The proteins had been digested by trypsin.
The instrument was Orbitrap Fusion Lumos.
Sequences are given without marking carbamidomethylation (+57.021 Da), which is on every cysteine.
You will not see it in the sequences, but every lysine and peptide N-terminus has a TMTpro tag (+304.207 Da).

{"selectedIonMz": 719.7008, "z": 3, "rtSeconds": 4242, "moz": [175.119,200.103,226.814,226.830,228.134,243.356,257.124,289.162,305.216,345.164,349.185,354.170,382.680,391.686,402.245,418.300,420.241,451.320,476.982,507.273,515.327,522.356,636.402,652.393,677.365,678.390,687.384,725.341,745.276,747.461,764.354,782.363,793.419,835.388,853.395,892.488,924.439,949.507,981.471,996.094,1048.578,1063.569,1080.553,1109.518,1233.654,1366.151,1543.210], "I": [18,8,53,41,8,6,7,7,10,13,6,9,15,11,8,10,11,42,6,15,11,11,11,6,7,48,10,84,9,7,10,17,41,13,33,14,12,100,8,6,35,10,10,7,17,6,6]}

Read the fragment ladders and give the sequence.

For precursor m/z 719.7008 and charge 3+: neutral mass 2156.081 Da.

From the C-terminus, the y series, with water plus one proton (19.018) as its origin:
y1 175.119: +156.101 = R
y2 289.162: +114.043 = N
y3 402.245: +113.083 = L/I
y4 515.327: +113.082 = L/I
y5 678.390: +163.063 = Y
y6 793.419: +115.029 = D
y7 892.488: +99.069 = V
y8 949.507: +57.019 = G
y9 1048.578: +99.071 = V
y11 1233.654: +185.076 = a mass that would fit A + N, or G + Q
Gap between the last y ion and the whole peptide (MH+): 923.43 = a gap of unknown composition

Start at 1.007 (a proton) and follow the b series from the N-terminus:
b1 420.241: +419.234 = D with the terminal +304.21
b2 507.273: +87.032 = S
b ion 725.341: +218.068 = a mass that would fit A + M(+15.99), or M + S
b ion 782.363: +57.022 = G
b ion 853.395: +71.032 = A
b ion 924.439: +71.044 = A
b ion 1109.518: +185.079 = a mass that would fit A + N, or G + Q

Putting the steps together: DS[gap 218.068]GAA[gap 185.079]VGVDYLLNR. This is not a full sequence. Any L could be I.

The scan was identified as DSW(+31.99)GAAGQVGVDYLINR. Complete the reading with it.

218.068 Da is W(+31.99), whose residues add up to 218.069.
185.079 Da is GQ, whose residues add up to 185.080.
Peptide mass: 2156.082 Da (calculated).

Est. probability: 90%
Interpreted peaks:
949.507  y8
725.341  b3
678.390  y5
793.419  y6
1048.578  y9
853.395  b5
175.119  y1
782.363  b4
1233.654  y11
507.273  b2
892.488  y7
835.388  b5-H2O
924.439  b6
420.241  b1
515.327  y4
305.216  intact tag
764.354  b4-H2O
200.103  internal GAA
228.134  internal QV
402.245  y3
257.124  internal AGQ
1109.518  b8
289.162  y2